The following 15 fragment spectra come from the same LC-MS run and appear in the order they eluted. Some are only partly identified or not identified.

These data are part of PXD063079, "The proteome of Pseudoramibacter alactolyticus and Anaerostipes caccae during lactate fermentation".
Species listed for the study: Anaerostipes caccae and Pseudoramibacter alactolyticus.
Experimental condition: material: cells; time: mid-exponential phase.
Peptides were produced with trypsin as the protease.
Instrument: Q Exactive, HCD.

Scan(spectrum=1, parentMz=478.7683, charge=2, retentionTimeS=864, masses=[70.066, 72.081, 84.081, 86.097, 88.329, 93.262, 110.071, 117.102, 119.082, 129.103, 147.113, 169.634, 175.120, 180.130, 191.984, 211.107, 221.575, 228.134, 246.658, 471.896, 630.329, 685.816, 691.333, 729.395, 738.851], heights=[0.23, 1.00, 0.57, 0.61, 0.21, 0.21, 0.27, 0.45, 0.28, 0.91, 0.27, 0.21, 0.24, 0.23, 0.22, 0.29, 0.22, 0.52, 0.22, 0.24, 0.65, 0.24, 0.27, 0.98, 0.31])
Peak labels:
y1 +R 175.120
y5 630.329
y6 +V 729.395
b2 +VQ 228.134
b2-NH3 211.107
immonium V 72.081
Call: VQVVNNQR
Reliability: 0.90
Modifications: none
Protein match: EDD domain protein, DegV family (ANACAC_03772, B0MJG0)

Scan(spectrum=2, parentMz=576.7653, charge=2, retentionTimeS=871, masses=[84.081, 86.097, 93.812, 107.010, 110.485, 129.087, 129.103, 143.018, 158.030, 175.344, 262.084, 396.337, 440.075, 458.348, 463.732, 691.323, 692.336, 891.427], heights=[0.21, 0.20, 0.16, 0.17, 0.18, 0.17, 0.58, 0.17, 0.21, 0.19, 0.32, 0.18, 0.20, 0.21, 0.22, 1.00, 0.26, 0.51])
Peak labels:
y6 691.323
y8 +SI 891.427
b3 +GGM[Oxidation] 262.084
y1-H2O 129.103
immonium K-NH3 84.081
immonium L/I 86.097
Call: GGM[Oxidation]SIAQSEEK
Reliability: 0.60
Other contenders: other, 0.40

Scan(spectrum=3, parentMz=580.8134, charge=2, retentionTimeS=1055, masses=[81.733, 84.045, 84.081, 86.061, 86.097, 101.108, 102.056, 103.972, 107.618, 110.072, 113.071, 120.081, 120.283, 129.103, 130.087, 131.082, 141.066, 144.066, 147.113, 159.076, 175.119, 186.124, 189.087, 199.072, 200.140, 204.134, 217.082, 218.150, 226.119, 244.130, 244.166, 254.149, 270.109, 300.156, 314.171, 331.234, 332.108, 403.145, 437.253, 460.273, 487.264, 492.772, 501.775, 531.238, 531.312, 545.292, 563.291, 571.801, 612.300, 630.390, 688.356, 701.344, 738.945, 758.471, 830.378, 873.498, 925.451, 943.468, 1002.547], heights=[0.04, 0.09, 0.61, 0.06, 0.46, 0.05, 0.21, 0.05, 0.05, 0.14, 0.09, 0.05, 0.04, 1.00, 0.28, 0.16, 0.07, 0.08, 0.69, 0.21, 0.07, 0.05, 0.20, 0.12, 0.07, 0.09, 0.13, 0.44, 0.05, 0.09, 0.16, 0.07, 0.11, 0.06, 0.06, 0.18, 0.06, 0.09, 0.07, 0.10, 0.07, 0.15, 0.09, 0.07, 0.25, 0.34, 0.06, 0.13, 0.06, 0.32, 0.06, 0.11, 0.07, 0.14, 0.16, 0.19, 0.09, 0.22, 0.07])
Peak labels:
y1 +K 147.113
y2 +A 218.150
y3 +L 331.234
y4 +E 460.273
y5 +A 531.312
y6 +V 630.390
y7 +K 758.471
y8 +D 873.498
y8++ 437.253
y9 +E 1002.547
y9++ 501.775
y10++ +S 545.292
b2 +AS 159.076
b4 +ED 403.145
b5 +K 531.238
b7 +VA 701.344
b8 +E 830.378
b9 +L 943.468
y1-H2O 129.103
y1-NH3 130.087
y2-H2O 200.140
y9-H2O++ 492.772
b2-H2O 141.066
b3-H2O 270.109
b6-H2O 612.300
b9-H2O 925.451
a2 131.082
parent-H2O++ 571.801
SE-CO internal 189.087
SE-H2O internal 199.072
SE internal 217.082
DK internal 244.130
VAE internal 300.156
AEL internal 314.171
SED internal 332.108
immonium E-H2O 84.045
immonium K-NH3 84.081
immonium L/I 86.097
immonium K 101.108
immonium E 102.056
Call: ASEDKVAELAK
Reliability: 0.99
Modifications: none
Protein match: Alcohol dehydrogenase, iron-dependent (ANACAC_01728, B0MDT5)

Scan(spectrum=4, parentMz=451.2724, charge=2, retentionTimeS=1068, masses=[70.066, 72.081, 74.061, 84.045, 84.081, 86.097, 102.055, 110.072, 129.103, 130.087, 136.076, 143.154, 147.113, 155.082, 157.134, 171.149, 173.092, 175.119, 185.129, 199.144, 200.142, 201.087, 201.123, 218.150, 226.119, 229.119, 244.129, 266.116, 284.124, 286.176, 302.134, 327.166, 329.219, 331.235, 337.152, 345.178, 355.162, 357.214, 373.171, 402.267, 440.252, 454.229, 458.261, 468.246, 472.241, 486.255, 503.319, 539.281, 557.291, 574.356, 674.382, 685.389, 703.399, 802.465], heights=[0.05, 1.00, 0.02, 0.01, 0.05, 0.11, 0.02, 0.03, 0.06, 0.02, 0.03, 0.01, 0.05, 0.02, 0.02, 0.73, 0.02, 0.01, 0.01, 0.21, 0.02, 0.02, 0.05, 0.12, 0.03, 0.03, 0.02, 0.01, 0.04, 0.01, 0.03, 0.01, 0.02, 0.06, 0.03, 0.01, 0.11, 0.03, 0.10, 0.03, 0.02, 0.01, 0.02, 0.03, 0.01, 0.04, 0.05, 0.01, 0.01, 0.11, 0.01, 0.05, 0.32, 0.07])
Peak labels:
y1 +K 147.113
y2 +A 218.150
y3 +I 331.235
y4 +A 402.267
y5 +T 503.319
y6 +A 574.356
y7 +E 703.399
y8 +V 802.465
b2 +VV 199.144
y1-H2O 129.103
y1-NH3 130.087
y2-H2O 200.142
y2-NH3 201.123
y7-H2O 685.389
a2 171.149
AT-H2O internal 155.082
AI-CO internal 157.134
AT internal 173.092
AI internal 185.129
EA internal 201.087
ATA-H2O internal 226.119
VE internal 229.119
ATA internal 244.129
EAT-H2O internal 284.124
TAI internal 286.176
EAT internal 302.134
ATAI internal 357.214
EATA internal 373.171
immonium V 72.081
immonium T 74.061
immonium E-H2O 84.045
immonium K-NH3 84.081
immonium L/I 86.097
immonium E 102.055
Call: VVEATAIAK
Reliability: 0.99
Modifications: none
Protein match: Phosphate acetyltransferase (pta, B0M9X1)

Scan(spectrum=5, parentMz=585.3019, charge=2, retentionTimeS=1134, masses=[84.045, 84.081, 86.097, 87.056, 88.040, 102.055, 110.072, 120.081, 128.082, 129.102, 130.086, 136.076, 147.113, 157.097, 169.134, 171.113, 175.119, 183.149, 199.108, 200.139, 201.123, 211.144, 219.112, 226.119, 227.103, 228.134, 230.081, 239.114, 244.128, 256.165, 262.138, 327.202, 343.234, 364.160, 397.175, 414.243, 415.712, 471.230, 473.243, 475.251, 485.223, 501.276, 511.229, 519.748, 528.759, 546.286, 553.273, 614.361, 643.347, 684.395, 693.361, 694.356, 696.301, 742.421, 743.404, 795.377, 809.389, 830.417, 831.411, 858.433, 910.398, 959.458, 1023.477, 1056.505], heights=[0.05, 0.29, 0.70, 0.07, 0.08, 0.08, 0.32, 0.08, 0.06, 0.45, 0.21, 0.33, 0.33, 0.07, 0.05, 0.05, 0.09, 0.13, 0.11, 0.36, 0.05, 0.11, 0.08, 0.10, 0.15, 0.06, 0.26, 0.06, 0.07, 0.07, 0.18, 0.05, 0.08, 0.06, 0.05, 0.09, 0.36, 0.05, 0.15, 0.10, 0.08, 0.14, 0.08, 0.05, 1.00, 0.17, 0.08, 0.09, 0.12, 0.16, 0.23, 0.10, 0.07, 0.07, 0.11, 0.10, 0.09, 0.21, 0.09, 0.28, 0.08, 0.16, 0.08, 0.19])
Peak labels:
y1 +K 147.113
y2 +D 262.138
y4 +NV 475.251
y5 +A 546.286
y6 +F 693.361
y7 +H 830.417
y7++ 415.712
y8 +E 959.458
y9 +P 1056.505
y9++ 528.759
b2 +IP 211.144
b7 809.389
b9 +VD 1023.477
y1-H2O 129.102
y1-NH3 130.086
y2-H2O 244.128
y8-H2O++ 471.230
y9-H2O++ 519.748
a2 183.149
PE-CO internal 199.108
FA internal 219.112
PE internal 227.103
PEH internal 364.160
PEHF internal 511.229
immonium E-H2O 84.045
immonium K-NH3 84.081
immonium L/I 86.097
immonium N 87.056
immonium D 88.040
immonium E 102.055
immonium H 110.072
immonium F 120.081
Call: IPEHFANVDK
Reliability: 0.99
Modifications: none
Protein match: Meso-diaminopimelate D-dehydrogenase (ANACAC_02722, B0MGK4)

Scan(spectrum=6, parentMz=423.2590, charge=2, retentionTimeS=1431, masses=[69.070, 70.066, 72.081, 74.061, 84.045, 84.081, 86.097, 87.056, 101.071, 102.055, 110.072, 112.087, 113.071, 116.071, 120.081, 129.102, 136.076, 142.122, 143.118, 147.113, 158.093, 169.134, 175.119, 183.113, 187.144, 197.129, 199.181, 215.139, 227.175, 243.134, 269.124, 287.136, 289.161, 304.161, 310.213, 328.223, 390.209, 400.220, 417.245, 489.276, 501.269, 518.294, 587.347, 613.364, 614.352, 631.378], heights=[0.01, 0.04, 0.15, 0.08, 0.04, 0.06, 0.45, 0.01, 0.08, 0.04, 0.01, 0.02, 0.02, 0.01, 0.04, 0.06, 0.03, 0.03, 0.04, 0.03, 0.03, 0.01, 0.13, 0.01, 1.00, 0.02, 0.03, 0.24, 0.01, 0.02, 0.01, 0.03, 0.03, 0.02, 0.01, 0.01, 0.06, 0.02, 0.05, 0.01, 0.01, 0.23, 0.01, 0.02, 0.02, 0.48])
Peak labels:
y1 +R 175.119
y2 +E 304.161
y3 +I 417.245
y4 +T 518.294
y5 +I 631.378
b2 +TI 215.139
b3 +I 328.223
y1-NH3 158.093
y2-NH3 287.136
y3-NH3 400.220
y4-NH3 501.269
y5-H2O 613.364
y5-NH3 614.352
b2-H2O 197.129
b3-H2O 310.213
a1 74.061
a2 187.144
II-CO internal 199.181
II internal 227.175
IE internal 243.134
immonium E-H2O 84.045
immonium L/I 86.097
immonium E 102.055
immonium R-NH3 112.087
Call: TIITIER
Reliability: 0.99
Modifications: none
Protein match: Cytidylate kinase (ANACAC_01462, B0MD19)

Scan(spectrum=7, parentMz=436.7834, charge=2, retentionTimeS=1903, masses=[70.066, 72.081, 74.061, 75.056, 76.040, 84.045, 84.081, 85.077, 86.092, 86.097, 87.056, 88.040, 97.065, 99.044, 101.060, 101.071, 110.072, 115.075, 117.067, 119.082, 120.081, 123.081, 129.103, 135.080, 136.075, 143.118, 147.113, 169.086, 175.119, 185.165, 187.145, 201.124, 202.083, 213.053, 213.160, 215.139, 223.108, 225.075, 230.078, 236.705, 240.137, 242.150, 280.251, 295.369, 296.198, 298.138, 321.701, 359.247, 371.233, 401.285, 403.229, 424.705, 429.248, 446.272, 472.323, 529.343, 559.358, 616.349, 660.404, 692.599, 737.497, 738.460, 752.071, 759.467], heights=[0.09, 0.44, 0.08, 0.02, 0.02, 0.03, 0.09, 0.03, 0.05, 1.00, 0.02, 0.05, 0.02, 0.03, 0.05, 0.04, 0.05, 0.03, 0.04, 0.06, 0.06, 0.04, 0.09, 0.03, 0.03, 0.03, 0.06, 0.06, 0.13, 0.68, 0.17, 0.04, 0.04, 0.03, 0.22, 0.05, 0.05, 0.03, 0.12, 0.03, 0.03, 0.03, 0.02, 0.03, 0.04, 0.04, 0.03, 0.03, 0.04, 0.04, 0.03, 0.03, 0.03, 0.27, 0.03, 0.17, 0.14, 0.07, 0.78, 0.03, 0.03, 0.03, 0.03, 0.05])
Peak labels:
y1 +R 175.119
y4 +SAL 446.272
y5 +L 559.358
y6 +T 660.404
y7 +V 759.467
b2 +LV 213.160
y4-NH3 429.248
y6-H2O++ 321.701
y7-H2O++ 371.233
b3-H2O 296.198
a2 185.165
TL-CO internal 187.145
VT internal 201.124
TL internal 215.139
immonium V 72.081
immonium T 74.061
immonium L/I 86.097
Call: LVTLSALR
Reliability: 0.99
Modifications: none
Protein match: Glutamine--tRNA ligase (glnS, B0MGP1)

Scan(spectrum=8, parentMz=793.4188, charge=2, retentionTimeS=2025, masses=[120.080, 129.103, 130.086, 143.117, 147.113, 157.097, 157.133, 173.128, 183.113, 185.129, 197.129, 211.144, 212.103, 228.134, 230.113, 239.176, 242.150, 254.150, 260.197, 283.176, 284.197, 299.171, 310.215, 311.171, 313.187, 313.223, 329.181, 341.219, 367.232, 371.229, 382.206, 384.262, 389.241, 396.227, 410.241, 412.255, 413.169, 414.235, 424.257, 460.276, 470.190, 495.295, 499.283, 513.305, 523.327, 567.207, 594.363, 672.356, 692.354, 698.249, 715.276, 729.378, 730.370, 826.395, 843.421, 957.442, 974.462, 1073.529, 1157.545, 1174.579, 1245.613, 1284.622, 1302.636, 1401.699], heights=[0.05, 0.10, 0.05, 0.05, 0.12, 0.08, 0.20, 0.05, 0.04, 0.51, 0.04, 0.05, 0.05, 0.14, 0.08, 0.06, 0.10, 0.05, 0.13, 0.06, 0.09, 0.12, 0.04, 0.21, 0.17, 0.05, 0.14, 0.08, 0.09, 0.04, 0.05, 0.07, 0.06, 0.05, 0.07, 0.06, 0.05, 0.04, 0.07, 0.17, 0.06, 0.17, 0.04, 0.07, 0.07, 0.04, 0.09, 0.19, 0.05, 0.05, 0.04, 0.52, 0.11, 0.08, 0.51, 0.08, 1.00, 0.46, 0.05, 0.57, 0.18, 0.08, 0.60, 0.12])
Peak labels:
y1 +K 147.113
y2 +I 260.197
y3 +E 389.241
y4 +A 460.276
y6 +PD 672.356
y7 +G 729.378
y8 +N 843.421
y9 +M 974.462
y10 +V 1073.529
y11 +T 1174.579
y12 +A 1245.613
y13 +G 1302.636
y14 +V 1401.699
b2 +LA 185.129
b3 +V 284.197
b4 +G 341.219
b5 +A 412.255
b6 +T 513.305
y1-H2O 129.103
y1-NH3 130.086
y3-H2O 371.229
y8-NH3 826.395
y9-NH3 957.442
y11-NH3 1157.545
y13-H2O 1284.622
y14-H2O++ 692.354
b6-H2O 495.295
b7-H2O 594.363
a2 157.133
a4 313.223
a5 384.262
VG internal 157.097
GAT-H2O internal 212.103
AVG internal 228.134
GAT internal 230.113
AVGA internal 299.171
VGAT internal 329.181
PDAE internal 413.169
Call: LAVGATVMNGPDAEIK
Reliability: 0.99
Modifications: none
Protein match: Large ribosomal subunit protein uL2 (rplB, B0MGU0)

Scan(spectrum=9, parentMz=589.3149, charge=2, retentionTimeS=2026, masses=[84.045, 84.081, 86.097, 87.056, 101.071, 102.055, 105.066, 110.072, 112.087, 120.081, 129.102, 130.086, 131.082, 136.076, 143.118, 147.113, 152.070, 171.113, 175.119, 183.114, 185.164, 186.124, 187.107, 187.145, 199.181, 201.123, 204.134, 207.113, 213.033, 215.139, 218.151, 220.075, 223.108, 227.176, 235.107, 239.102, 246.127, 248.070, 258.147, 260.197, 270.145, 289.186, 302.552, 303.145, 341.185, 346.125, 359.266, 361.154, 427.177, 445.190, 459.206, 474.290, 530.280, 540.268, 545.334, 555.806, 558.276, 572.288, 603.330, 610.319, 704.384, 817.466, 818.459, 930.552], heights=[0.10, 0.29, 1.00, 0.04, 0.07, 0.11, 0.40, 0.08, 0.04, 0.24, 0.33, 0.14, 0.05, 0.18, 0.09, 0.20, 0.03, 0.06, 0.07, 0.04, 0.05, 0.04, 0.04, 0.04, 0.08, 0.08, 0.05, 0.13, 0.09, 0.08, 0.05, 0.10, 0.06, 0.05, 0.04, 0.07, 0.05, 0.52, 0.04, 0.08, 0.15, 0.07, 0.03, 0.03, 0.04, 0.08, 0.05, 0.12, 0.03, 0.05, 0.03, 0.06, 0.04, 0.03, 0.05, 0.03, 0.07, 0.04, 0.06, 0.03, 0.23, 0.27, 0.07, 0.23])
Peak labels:
y1 +K 147.113
y2 +L 260.197
y3 +V 359.266
y4 +D 474.290
y5 +E 603.330
y6 +T 704.384
y7 +I 817.466
y8 +I 930.552
b2 +SC[Carbamidomethyl] 248.070
b3 +I 361.154
y1-H2O 129.102
y1-NH3 130.086
a2 220.075
IT-CO internal 187.145
II-CO internal 199.181
IT internal 215.139
II internal 227.176
TED internal 346.125
TEDV internal 445.190
ITED internal 459.206
immonium E-H2O 84.045
immonium K-NH3 84.081
immonium L/I 86.097
immonium E 102.055
Call: SC[Carbamidomethyl]IITEDVLK
Reliability: 0.90
Modifications: carbamidomethylation on C2
Protein match: Acetate kinase (ackA, B0M9X0)

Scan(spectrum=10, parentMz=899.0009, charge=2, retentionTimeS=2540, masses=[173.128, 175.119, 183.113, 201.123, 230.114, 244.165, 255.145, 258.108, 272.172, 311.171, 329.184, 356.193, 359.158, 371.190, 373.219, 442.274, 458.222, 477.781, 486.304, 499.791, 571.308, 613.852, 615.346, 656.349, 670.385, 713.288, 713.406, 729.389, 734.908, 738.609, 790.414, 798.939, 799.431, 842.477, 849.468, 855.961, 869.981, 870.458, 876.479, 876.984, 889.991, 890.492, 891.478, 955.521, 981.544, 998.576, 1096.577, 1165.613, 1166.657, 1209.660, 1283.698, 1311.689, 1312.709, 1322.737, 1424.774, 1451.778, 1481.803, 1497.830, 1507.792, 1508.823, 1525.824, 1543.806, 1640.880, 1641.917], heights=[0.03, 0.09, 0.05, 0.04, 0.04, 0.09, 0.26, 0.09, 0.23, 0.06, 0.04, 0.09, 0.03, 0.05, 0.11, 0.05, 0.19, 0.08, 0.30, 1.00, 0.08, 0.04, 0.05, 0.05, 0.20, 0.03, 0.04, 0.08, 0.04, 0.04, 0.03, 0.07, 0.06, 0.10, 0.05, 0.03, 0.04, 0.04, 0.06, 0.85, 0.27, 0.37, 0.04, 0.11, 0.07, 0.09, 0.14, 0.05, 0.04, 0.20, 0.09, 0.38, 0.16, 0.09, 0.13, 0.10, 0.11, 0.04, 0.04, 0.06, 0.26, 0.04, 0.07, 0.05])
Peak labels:
y1 +R 175.119
y2 +P 272.172
y3 +T 373.219
y4 +I 486.304
y5 +E 615.346
y6 +N 729.389
y7 +L 842.477
y8 +R 998.576
y8++ 499.791
y10++ +ID 613.852
y11++ +I 670.385
y12++ +E 734.908
y13++ +Q 798.939
y14++ +T 849.468
b2 +VT 201.123
b3 +Q 329.184
b4 +E 458.222
b5 +I 571.308
b8 +IDR 955.521
b11 +LNE 1311.689
b11++ 656.349
b12 +I 1424.774
b13 +T 1525.824
y2-NH3 255.145
y3-NH3 356.193
y8-NH3 981.544
y9-NH3 1096.577
y10-NH3 1209.660
y11-NH3 1322.737
y12-NH3 1451.778
b2-H2O 183.113
b3-H2O 311.171
b10-NH3 1165.613
a2 173.128
a11 1283.698
a13 1497.830
parent-H2O++ 889.991
parent-NH3++ 890.492
TQ internal 230.114
QE internal 258.108
TQE internal 359.158
QEI internal 371.190
Call: VTQEIIDRLNEITPR
Reliability: 0.99
Modifications: none
Protein match: Glycolate oxidase, subunit GlcD (ANACAC_01345, B0MCQ3)

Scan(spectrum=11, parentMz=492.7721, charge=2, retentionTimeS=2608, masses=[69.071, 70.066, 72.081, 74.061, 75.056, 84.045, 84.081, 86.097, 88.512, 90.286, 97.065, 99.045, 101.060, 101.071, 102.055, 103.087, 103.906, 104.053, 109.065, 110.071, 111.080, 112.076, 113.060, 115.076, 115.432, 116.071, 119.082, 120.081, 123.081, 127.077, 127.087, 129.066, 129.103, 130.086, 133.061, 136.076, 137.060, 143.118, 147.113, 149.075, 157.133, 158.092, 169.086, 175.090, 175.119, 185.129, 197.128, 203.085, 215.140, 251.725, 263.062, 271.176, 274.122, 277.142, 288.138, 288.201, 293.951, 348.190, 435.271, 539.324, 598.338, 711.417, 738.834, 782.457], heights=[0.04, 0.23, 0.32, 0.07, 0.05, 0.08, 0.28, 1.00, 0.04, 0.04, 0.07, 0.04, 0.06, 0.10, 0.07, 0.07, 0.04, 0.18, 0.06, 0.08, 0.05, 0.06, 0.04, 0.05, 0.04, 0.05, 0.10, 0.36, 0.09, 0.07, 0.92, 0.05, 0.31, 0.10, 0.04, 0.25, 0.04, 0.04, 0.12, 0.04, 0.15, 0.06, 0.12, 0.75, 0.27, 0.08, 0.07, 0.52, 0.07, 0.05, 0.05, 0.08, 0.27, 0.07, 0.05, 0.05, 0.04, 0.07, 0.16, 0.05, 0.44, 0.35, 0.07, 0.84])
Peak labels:
y1 +R 175.119
y2 +I 288.201
y3 +F 435.271
y4 +Y 598.338
y5 +L 711.417
y6 +A 782.457
b2 +AM 203.085
b3 +A 274.122
y1-NH3 158.092
y2-NH3 271.176
a2 175.090
AL-CO internal 157.133
AL internal 185.129
ALY internal 348.190
immonium L/I 86.097
immonium M 104.053
immonium F 120.081
immonium Y 136.076
Call: AMALYFIR
Reliability: 0.99
Modifications: none
Protein match: Cytidylate kinase (cmk, B0MJ42)

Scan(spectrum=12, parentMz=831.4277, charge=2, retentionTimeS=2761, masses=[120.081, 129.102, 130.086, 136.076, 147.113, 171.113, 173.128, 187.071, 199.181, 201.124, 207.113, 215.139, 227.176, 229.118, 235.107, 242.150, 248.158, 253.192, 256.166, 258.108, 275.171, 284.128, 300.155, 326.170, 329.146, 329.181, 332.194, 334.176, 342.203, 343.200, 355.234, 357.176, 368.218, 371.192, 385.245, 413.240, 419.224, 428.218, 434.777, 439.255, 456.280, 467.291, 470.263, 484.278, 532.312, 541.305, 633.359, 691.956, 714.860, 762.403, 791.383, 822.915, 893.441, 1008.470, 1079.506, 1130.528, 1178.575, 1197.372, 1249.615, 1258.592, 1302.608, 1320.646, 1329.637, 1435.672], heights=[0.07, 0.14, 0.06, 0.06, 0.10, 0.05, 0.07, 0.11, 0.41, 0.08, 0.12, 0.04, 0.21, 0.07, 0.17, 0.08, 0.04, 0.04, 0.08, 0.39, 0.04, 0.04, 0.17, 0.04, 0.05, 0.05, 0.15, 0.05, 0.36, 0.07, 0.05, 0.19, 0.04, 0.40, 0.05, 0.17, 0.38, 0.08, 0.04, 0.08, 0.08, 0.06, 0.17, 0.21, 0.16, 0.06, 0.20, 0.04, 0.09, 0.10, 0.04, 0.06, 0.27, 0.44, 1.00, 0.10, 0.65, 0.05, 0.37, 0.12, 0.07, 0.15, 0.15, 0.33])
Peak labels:
y1 +K 147.113
y2 +Q 275.171
y3 +G 332.194
y4 +S 419.224
y5 +I 532.312
y6 +T 633.359
y7 +E 762.403
y8 +M 893.441
y9 +D 1008.470
y10 +A 1079.506
y11 +V 1178.575
y12 +A 1249.615
y13 +A 1320.646
y14 +D 1435.672
b2 +LL 227.176
b3 +D 342.203
b4 +A 413.240
b5 +A 484.278
b11 1130.528
y1-H2O 129.102
y1-NH3 130.086
a2 199.181
a4 385.245
a5 456.280
parent-NH3++ 822.915
AV internal 171.113
IS-CO internal 173.128
DA internal 187.071
IS internal 201.124
TI internal 215.139
LD internal 229.118
AAV internal 242.150
DAA internal 258.108
LDA internal 300.155
DAAV internal 357.176
LDAA internal 371.192
Call: LLDAAVADMETISGQK
Reliability: 0.99
Modifications: none
Protein match: Large ribosomal subunit protein uL5 (rplE, B0MGU9)

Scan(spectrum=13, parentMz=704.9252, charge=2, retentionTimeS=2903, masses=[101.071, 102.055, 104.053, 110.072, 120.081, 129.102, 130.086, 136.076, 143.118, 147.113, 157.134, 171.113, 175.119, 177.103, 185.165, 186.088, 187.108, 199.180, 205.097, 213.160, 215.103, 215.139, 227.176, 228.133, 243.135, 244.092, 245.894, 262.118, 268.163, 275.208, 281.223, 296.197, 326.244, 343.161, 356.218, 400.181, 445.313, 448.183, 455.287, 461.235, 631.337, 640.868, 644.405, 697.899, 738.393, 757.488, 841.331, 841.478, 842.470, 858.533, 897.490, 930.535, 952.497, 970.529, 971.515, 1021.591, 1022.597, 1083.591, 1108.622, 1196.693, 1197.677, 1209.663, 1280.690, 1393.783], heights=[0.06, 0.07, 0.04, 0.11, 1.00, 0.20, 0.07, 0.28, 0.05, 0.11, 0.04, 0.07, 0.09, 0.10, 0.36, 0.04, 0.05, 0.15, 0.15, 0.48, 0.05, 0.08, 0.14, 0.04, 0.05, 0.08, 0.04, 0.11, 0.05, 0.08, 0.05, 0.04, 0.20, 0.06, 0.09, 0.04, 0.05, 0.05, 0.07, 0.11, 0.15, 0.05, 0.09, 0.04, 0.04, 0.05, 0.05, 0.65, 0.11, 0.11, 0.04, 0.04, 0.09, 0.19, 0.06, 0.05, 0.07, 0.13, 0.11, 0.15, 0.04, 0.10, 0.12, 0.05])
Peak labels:
y1 +K 147.113
y4 +GQE 461.235
y6 +GI 631.337
y8 +PL 841.478
y9 +E 970.529
y11 +LL 1196.693
b2 +IV 213.160
b3 +L 326.244
y1-H2O 129.102
y1-NH3 130.086
a2 185.165
GIG internal 228.133
PLG internal 268.163
LLE internal 356.218
VLLE internal 455.287
immonium Q 101.071
immonium E 102.055
Call: IVLLEPLGIGQEK
Reliability: 0.99
Modifications: none
Protein match: 4-phosphoerythronate dehydrogenase (pdxB, E6MDT0)

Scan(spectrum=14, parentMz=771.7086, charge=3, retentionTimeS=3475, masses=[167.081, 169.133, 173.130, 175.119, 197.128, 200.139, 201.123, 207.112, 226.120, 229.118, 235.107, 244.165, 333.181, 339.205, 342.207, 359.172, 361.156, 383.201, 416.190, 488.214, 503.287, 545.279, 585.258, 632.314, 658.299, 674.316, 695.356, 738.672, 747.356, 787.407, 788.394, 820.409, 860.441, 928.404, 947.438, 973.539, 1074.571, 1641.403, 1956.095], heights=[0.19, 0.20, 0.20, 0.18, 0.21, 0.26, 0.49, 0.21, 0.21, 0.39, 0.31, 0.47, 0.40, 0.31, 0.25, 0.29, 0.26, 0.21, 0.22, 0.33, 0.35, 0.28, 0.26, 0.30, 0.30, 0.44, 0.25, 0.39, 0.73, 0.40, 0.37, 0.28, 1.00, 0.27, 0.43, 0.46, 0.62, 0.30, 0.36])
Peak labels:
y3 +DAK 333.181
y5 +GI 503.287
y7 +DE 747.356
y8 +I 860.441
y9 +L 973.539
y10 +T 1074.571
y14++ 820.409
b4 361.156
b6 +LA 545.279
b7 +E 674.316
b8 +L 787.407
b9 +C[Carbamidomethyl] 947.438
y2-H2O 200.139
y2-NH3 201.123
b3-CH4SO 226.120
ID internal 229.118
LID internal 342.207
Call: AAM[Oxidation]ALAELC[Carbamidomethyl]YETLIDEGIDAK
Reliability: 0.99
Modifications: oxidation on M3 and carbamidomethylation on C9
Protein match: Glycerol dehydrogenase (ANACAC_02454, B0MFB9)

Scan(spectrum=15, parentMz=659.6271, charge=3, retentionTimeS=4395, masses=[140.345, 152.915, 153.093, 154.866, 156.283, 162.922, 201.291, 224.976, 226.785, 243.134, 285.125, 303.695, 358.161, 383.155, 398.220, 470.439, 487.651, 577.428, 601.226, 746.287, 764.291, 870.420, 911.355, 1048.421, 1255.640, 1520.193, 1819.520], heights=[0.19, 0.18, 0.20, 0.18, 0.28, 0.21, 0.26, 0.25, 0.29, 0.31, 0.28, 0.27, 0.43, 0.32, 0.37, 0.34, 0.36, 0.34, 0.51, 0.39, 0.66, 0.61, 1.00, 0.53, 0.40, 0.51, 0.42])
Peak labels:
y6 601.226
y7 +Y 764.291
y8 +F 911.355
y9 +H 1048.421
y7-H2O 746.287
LED internal 358.161
FLH internal 398.220
Call: [Gln->pyro-Glu]-QSLEDLFLHFYGGDSHE
Reliability: 0.90
Modifications: cyclisation to pyroglutamate on the N-terminus
Protein match: ABC transporter, ATP-binding protein (ANACAC_03753, B0MJE1)